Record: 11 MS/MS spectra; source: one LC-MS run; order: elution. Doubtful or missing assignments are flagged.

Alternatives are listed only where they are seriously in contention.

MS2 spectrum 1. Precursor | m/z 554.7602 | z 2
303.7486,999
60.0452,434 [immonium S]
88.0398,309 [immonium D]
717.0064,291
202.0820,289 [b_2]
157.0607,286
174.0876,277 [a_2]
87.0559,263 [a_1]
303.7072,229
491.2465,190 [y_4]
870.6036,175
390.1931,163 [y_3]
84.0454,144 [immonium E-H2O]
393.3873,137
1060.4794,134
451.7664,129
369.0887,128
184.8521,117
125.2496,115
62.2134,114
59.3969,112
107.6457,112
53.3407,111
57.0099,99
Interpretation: NSDTTVTNEK - 0.75
Neutral mass: 1107.506 Da

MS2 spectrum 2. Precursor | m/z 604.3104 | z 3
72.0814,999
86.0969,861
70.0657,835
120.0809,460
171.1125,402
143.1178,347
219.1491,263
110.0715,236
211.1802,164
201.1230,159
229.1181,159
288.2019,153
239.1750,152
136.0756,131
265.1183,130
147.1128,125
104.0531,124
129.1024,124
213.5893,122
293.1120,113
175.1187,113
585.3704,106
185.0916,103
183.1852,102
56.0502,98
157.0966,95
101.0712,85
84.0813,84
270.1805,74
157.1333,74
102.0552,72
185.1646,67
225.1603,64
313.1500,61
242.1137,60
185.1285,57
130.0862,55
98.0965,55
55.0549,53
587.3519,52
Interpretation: none found
Neutral mass: 1809.909 Da

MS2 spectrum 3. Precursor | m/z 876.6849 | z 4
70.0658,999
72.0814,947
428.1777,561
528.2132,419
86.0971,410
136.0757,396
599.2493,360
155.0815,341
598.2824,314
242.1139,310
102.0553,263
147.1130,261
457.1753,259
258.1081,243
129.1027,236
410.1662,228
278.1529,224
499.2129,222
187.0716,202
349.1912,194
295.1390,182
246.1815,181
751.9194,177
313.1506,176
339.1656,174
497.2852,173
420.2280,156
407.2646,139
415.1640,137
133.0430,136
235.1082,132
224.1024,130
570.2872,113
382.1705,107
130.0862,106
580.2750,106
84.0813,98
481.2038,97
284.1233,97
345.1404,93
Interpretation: unknown
Neutral mass: 3502.710 Da

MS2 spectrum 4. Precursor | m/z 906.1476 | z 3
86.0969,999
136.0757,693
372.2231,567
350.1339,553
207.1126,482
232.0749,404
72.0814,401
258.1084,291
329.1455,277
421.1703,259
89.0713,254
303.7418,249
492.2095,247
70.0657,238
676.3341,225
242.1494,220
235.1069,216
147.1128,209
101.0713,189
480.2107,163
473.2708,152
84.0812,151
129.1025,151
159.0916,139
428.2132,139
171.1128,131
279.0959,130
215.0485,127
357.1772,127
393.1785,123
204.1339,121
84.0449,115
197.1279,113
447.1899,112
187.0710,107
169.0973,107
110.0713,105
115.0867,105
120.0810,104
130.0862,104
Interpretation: unknown
Neutral mass: 2715.421 Da

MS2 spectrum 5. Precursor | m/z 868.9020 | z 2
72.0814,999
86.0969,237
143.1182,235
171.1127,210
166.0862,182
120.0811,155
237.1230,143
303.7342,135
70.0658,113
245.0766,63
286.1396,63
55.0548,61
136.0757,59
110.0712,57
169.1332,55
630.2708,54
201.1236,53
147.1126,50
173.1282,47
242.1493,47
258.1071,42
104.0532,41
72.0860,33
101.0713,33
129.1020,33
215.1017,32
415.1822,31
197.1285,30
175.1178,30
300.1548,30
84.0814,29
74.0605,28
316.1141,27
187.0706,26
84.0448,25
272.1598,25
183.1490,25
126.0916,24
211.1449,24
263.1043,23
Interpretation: unknown
Neutral mass: 1735.789 Da

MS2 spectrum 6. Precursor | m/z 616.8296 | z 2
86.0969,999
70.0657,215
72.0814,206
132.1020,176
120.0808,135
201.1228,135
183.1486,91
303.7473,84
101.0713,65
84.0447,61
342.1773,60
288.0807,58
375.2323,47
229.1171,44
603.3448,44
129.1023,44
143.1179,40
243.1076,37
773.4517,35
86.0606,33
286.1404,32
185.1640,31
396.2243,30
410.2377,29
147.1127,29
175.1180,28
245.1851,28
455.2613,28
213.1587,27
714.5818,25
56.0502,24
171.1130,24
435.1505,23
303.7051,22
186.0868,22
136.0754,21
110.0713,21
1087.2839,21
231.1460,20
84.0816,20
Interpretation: no reliable match
Neutral mass: 1231.645 Da

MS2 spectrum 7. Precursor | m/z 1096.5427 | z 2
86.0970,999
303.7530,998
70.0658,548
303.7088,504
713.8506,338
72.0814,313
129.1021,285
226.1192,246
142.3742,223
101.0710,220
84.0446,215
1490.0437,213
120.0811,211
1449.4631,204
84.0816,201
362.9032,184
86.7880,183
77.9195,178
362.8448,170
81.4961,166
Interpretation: none found
Neutral mass: 2191.071 Da

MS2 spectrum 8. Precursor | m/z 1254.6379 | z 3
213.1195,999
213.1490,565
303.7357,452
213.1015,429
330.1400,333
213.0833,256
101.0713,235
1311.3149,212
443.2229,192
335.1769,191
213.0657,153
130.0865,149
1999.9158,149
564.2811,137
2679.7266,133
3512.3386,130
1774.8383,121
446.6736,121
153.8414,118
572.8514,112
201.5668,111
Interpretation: unknown
Neutral mass: 3760.892 Da

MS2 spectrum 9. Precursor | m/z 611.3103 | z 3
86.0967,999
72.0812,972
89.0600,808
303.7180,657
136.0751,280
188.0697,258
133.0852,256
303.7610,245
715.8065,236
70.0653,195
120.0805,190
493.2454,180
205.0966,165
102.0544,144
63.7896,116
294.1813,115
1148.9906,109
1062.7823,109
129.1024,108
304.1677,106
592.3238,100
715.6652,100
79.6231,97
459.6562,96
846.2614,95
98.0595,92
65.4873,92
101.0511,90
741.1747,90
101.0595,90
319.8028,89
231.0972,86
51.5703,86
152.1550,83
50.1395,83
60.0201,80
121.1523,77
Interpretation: not identified
Neutral mass: 1830.909 Da

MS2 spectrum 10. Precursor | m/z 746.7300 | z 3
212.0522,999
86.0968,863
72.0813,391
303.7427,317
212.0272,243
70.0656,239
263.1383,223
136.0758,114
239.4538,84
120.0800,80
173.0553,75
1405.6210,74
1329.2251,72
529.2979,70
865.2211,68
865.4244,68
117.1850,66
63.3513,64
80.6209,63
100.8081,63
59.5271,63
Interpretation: unassigned
Neutral mass: 2237.168 Da

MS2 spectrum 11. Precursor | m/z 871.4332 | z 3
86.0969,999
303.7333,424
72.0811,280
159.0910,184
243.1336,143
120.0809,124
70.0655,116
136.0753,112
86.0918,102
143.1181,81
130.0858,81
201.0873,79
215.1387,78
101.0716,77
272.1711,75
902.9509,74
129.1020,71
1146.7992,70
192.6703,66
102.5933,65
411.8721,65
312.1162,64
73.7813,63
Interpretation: none found
Neutral mass: 2611.278 Da

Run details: Organism(s): Fructobacillus tropaeoli. Recorded for this sample: strain: CRL 2034; material: cell-free extract; medium: MRSf; time: 24 h growth; extract: size-exclusion chromatography selenium peak fraction, trypsin digest. Enzyme used for proteolysis: trypsin. Peptides were fragmented with HCD and the spectra were recorded on Q Exactive HF.